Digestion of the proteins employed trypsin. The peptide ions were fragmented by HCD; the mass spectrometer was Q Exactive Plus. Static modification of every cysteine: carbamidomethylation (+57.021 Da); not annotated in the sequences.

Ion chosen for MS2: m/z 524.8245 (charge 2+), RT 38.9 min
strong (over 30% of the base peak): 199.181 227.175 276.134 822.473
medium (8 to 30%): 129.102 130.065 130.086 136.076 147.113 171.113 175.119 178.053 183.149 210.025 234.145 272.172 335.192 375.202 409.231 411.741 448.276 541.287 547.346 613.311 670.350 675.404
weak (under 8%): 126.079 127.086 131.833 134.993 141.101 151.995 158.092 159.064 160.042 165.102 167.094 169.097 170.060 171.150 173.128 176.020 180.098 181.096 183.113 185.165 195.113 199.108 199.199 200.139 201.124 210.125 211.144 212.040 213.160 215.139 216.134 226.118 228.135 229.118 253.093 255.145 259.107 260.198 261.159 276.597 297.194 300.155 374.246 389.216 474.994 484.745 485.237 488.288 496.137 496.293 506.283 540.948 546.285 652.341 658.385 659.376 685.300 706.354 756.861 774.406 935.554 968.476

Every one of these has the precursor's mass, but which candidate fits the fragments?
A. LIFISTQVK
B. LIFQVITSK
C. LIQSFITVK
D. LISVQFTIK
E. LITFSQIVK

LIFQVITSK, listed as B. Matched b and y ions: 7 for A, 11 for B, 5 for C, 6 for D and 5 for E.

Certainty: high, 99%
Peak assignments: {"147.113": "y1", "234.145": "y2", "335.192": "y3", "448.276": "y4", "547.346": "y5", "675.404": "y6", "822.473": "y7", "411.741": "y7²⁺", "935.554": "y8", "227.175": "b2", "374.246": "b3", "129.102": "y1-H2O", "130.086": "y1-NH3", "216.134": "y2-H2O", "199.181": "a2", "185.165": "internal VI-CO", "200.139": "internal QV-CO", "213.160": "internal VI", "215.139": "internal IT", "228.135": "internal QV", "261.159": "internal IF", "276.134": "internal FQ", "375.202": "internal FQV", "389.216": "internal IFQ", "488.288": "internal IFQV"}